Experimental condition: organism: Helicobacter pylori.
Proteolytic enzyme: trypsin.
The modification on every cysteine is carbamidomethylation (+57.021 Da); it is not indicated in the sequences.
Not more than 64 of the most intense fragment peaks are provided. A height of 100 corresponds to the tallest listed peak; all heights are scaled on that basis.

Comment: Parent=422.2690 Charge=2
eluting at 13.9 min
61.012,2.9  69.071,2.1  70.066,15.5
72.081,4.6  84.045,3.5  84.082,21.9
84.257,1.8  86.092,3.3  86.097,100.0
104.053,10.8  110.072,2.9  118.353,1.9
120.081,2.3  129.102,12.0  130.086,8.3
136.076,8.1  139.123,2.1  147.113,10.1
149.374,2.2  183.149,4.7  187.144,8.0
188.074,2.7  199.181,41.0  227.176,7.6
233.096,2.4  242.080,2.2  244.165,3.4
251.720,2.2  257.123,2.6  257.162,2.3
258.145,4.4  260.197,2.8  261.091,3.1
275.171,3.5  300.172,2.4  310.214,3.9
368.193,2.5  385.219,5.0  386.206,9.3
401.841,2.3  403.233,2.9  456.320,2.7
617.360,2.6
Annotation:
84.045  Imm-Q-NH3
84.082  Imm-K-NH3
86.097  Imm-L/I
129.102  y1-H2O+
130.086  y1-NH3+
147.113  y1+
199.181  a2+
227.176  b2+
257.123  internal QQ
257.162  y2-H2O+
258.145  y2-NH3+
275.171  y2+
310.214  b3-H2O+
385.219  y3-H2O+
386.206  y3-NH3+
403.233  y3+
617.360  y5+
Proposed peptide: LLTIQQK
Confidence: highly likely
Also possible: nothing close
Modifications: none
Formula: C38H70N10O11
Explained intensity: 70%
Bond coverage: 4 of 6
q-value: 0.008
Taxon: Helicobacter pylori
Order not fixed by the main ion series: T3-I4